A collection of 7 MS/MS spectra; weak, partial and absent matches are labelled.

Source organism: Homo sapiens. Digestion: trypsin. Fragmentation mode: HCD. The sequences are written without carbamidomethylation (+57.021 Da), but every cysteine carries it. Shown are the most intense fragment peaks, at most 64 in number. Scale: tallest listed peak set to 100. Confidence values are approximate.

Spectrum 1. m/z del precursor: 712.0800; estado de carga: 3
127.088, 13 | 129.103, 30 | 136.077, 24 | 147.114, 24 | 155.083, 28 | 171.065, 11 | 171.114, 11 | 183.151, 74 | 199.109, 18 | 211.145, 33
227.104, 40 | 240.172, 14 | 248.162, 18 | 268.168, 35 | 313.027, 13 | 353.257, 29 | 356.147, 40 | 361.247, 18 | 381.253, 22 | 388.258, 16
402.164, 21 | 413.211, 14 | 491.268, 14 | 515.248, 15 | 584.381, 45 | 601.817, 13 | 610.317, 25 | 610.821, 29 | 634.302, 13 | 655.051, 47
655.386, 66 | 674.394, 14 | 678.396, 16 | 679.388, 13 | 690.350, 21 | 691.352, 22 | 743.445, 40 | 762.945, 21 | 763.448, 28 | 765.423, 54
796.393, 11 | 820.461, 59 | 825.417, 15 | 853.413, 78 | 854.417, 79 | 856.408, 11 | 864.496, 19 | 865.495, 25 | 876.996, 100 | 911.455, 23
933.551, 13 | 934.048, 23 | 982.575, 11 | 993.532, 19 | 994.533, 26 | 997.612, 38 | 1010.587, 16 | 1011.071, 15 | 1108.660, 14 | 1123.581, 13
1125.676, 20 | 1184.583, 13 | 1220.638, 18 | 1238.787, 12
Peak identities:
y(1)	147.114
y(3)	388.258
y(5)	584.381
y(9)	997.612
y(10)	1125.676
y(14)^2+	762.945
y(15)^2+	820.461
y(16)^2+	876.996
y(17)^2+	933.551
y(18)^3+	655.051
y(19)^2+	1010.587
b(2)	171.114
b(3)	268.168
b(4)	381.253
y(1)-H2O	129.103
b(17)-H2O^2+	864.496
a(3)	240.172
a(4)	353.257
int(DTNA)	402.164
y(18)^3+ M+1	655.386
y(14)^2+ M+1	763.448
y(17)^2+ M+1	934.048
Peptide candidates:
1) IGPILDTNALQGEVKPVLQK at M+1 (confidence 0.85)
Species: Homo sapiens

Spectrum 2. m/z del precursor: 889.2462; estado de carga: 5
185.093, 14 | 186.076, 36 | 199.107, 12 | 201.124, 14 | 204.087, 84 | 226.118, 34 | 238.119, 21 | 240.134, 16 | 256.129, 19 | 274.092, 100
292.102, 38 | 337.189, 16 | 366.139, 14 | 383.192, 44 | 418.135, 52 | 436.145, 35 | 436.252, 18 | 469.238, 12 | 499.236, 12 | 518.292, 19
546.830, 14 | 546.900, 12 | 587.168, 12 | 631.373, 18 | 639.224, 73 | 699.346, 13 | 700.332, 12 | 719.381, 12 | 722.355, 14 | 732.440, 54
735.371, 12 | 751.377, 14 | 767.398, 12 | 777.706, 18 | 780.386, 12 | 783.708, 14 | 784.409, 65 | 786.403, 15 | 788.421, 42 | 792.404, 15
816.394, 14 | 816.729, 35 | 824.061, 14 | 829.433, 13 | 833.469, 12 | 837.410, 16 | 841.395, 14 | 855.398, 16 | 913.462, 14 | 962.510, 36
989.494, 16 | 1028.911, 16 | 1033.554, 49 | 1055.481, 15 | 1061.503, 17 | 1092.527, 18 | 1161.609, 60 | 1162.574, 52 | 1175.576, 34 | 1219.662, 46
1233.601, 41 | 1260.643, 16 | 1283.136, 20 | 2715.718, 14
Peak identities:
y(4)	518.292
y(5)	631.373
y(7)	833.469
y(8)	962.510
y(9)	1033.554
y(11)	1161.609
b(17)^3+	722.355
b(20)^2+	1233.601
b(21)^2+	1283.136
b(27)^3+	1061.503
y(16)-H2O^2+	829.433
b(2)-H2O	226.118
Peptide candidates:
1) KN(+0.98)REELDKYWSQQIEESTTVVTTQSAEVGAAETTLTELR (confidence 0.30)
2) KNREELDKYWSQ(+0.98)QIEESTTVVTTQSAEVGAAETTLTELR (confidence 0.25)
3) KNREELDKYWSQQ(+0.98)IEESTTVVTTQSAEVGAAETTLTELR (confidence 0.25)
4) KNREELDKYWSQQIEESTTVVTTQSAEVGAAETTLTELR at M+1 (confidence 0.05)
Species: Homo sapiens

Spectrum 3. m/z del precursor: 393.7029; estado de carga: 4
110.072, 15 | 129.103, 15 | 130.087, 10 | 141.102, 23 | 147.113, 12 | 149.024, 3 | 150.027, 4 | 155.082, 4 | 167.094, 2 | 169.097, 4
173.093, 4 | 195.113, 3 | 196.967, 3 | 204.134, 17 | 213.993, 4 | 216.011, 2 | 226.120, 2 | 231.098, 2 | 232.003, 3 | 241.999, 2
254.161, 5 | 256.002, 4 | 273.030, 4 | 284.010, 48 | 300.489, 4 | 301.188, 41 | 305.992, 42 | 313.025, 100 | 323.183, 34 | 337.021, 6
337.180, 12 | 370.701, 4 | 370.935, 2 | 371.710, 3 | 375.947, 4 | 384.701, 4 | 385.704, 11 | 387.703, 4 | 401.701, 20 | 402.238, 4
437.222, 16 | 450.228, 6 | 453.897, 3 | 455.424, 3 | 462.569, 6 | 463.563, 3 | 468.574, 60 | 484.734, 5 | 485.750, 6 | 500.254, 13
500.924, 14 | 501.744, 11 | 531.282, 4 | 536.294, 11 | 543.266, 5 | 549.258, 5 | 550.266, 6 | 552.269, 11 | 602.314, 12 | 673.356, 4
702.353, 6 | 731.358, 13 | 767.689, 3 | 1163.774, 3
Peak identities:
y(1)	147.113
y(2)	204.134
y(3)	301.188
y(4)	402.238
y(5)	531.282
y(6)	602.314
y(7)	731.358
y(13)^2+	702.353
y(13)^3+	468.574
y(14)^3+	500.924
y(14)^4+	375.947
b(2)	169.097
b(9)^2+	485.750
y(1)-H2O	129.103
y(1)-NH3	130.087
a(2)	141.102
int(PRPQG)	536.294
int(PRPQGH)	673.356
imm(H)	110.072
Peptide candidates:
1) APPRPQGHEAETPGK (confidence 0.99)
Species: Homo sapiens

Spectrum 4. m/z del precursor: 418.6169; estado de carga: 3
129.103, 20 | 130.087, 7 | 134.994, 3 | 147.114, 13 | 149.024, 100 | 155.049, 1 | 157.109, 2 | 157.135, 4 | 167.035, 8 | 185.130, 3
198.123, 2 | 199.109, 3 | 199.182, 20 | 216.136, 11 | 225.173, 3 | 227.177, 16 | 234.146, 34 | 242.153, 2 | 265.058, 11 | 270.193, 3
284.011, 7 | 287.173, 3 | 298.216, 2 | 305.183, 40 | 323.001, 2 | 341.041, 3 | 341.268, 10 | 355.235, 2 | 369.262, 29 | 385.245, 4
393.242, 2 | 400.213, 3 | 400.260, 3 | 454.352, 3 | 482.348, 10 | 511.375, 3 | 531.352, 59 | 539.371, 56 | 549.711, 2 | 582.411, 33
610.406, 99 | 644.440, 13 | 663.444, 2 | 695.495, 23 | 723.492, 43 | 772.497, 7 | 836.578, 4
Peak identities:
y(1)	147.114
y(2)	234.146
y(3)	305.183
y(5)	531.352
y(6)	644.440
y(8)	772.497
b(2)	270.193
b(3)	369.262
b(4)	482.348
b(5)	539.371
b(6)	610.406
b(7)	723.492
b(8)	836.578
y(1)-H2O	129.103
y(1)-NH3	130.087
y(2)-H2O	216.136
y(3)-H2O	287.173
y(4)-H2O	400.260
a(3)	341.268
a(4)	454.352
a(5)	511.375
a(6)	582.411
a(7)	695.495
int(AI-CO)	157.135
int(AI)	185.130
int(IL-CO)	199.182
int(IL)	227.177
int(LGA)	242.153
int(AIL)	298.216
int(LGAI)	355.235
int(LLAS)	385.245
Peptide candidates:
1) RIVLGAILLASK (confidence 0.99)

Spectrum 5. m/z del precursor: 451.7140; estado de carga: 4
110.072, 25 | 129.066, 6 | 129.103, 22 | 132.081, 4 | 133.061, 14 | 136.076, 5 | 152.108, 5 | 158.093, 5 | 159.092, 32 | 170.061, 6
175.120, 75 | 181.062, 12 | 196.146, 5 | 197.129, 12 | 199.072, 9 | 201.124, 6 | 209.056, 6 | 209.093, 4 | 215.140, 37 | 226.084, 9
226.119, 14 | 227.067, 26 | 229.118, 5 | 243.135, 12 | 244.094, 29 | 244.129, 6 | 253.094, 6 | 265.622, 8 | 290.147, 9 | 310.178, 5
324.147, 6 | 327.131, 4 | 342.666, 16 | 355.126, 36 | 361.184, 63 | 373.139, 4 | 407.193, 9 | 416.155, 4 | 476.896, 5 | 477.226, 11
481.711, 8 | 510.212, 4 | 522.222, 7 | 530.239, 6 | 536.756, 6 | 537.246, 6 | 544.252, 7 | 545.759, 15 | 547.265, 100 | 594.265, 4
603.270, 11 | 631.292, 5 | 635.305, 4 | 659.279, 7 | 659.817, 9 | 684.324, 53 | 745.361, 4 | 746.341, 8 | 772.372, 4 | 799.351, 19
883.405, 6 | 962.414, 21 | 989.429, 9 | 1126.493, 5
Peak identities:
y(1)	175.120
y(2)	290.147
y(3)	361.184
y(4)	547.265
y(5)	684.324
y(5)^2+	342.666
y(6)	799.351
y(7)	962.414
y(7)^2+	481.711
y(8)^2+	545.759
y(9)^2+	603.270
y(10)^2+	659.817
b(2)	243.135
y(1)-NH3	158.093
y(4)-NH3	530.239
y(4)-NH3^2+	265.622
y(8)-H2O^2+	536.756
y(8)-NH3^2+	537.246
y(9)-H2O^2+	594.265
a(2)	215.140
int(LD-CO)	201.124
int(LD)	229.118
int(DQ)	244.094
int(DK)	244.129
int(DH)	253.094
int(HW)	324.147
int(EDQ-H2O)	355.126
int(EDQ)	373.139
int(DKY)	407.193
int(DHWA)	510.212
int(DKYD)	522.222
int(KYDH)	544.252
imm(H)	110.072
imm(Y)	136.076
imm(W)	159.092
Peptide candidates:
1) LEDQLDKYDHWADR (confidence 0.99)
Species: Homo sapiens

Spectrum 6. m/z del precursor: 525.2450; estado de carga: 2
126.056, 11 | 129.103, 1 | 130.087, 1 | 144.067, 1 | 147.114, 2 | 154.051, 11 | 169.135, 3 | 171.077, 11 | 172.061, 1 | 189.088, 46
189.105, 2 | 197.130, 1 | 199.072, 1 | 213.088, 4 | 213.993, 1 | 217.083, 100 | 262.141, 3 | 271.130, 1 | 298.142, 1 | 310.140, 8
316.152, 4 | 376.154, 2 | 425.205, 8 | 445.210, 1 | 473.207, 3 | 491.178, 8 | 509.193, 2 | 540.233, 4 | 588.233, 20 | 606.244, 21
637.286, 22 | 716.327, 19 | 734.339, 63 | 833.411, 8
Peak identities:
y(1)	147.114
y(2)	262.141
y(3)	425.205
y(4)	540.233
y(5)	637.286
y(6)	734.339
y(7)	833.411
b(2)	217.083
b(3)	316.152
y(1)-H2O	129.103
y(1)-NH3	130.087
y(5)-H2O^2+	310.140
y(6)-H2O	716.327
b(2)-H2O	199.072
b(3)-H2O	298.142
a(2)	189.088
int(VP-CO)	169.135
int(VP)	197.130
int(PD)	213.088
int(PDY)	376.154
int(PPDY)	473.207
int(PDYD)	491.178
int(PPDYD)	588.233
Peptide candidates:
1) SEVPPDYDK (confidence 0.99)
Species: Homo sapiens

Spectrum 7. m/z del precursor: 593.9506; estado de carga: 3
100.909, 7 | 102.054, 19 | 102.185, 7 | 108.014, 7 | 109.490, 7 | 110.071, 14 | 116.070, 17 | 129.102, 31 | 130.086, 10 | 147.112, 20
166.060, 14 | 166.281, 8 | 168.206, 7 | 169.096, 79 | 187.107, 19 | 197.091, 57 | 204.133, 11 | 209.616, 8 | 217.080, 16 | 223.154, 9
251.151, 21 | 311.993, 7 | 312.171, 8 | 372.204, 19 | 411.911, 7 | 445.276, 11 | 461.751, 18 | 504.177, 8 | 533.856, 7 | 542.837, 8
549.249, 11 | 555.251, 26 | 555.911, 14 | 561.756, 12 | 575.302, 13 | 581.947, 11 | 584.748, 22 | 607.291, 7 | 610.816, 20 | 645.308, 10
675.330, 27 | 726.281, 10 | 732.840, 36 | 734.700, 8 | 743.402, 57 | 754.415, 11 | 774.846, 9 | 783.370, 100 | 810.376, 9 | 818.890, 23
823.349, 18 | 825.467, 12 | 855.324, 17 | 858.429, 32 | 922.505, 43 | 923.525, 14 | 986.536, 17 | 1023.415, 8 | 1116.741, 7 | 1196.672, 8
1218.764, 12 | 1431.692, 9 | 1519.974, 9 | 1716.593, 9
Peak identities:
y(1)	147.112
y(2)	204.133
y(4)	445.276
y(7)	743.402
y(7)^2+	372.204
y(8)	858.429
y(9)	986.536
y(10)^2+	575.302
y(11)^2+	610.816
y(12)^2+	675.330
y(13)^2+	732.840
y(14)^2+	783.370
y(15)^2+	818.890
y(1)-H2O	129.102
y(1)-NH3	130.086
y(15)-NH3^2+	810.376
b(2)-H2O	197.091
a(1)	116.070
a(2)	187.107
int(TD)	217.080
imm(E)	102.054
Peptide candidates:
1) (+42.01)-TATDEAYKDPSNLQGK (confidence 0.99)
Species: Homo sapiens